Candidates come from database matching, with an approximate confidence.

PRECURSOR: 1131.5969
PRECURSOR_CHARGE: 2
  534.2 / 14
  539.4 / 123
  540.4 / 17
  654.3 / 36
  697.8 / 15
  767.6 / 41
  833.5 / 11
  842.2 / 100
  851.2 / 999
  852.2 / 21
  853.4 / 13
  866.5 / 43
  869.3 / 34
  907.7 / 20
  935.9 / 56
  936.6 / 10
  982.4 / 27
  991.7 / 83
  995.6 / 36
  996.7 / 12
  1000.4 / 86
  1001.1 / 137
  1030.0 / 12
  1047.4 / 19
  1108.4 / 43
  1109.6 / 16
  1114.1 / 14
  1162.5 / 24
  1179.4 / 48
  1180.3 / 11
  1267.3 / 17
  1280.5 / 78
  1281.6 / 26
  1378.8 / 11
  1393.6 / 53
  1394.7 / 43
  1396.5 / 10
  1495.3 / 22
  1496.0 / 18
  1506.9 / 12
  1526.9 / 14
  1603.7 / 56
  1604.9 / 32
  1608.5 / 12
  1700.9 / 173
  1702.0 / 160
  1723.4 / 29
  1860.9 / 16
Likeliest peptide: FDEGLPPILTALEVLDHNIR (almost certain)
Modifications: none
Formula: C103H164N26O31
Matched intensity: 84%
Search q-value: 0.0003
Measured neutral mass: 2261.179 Da
Stretches of unproven order: F1-D2, G4-L5, P7-I8, V14-L15, N18-R20
What each peak is:
| m/z | ion |
|---|---|
| 851.2 | y_15^2+ or b_8-H2O |
| 1700.9 | y_15 |
| 1702.0 | y_15 13C |
| 539.4 | y_4 |
| 842.2 | y_15-H2O^2+ |
| 1000.4 | y_18^2+ |
| 991.7 | y_18-H2O^2+ |
| 1280.5 | y_11 |
| 1603.7 | y_14 |
| 935.9 | y_17^2+ |
| 1393.6 | y_12 |
| 1179.4 | y_10 |
| 866.5 | y_7 |
| 1394.7 | y_12 13C |
| 1108.4 | y_9 |
| 654.3 | y_5 |
| 995.6 | y_8 |
| 869.3 | b_8 |
| 1604.9 | y_14 13C |
| 982.4 | b_9 |
| 1281.6 | y_11 13C |
| 1162.5 | y_10-NH3 |
| 540.4 | y_4 13C |
| 1109.6 | y_9 13C |
| 1860.9 | b_17 |
| 996.7 | y_8 13C |
| 1180.3 | y_10 13C |

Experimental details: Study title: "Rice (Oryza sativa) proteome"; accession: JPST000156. Sample species: Oryza sativa. The proteins had been digested by trypsin. Analysis was carried out on LTQ Orbitrap. Expect fragment mass errors of up to 0.5 m/z.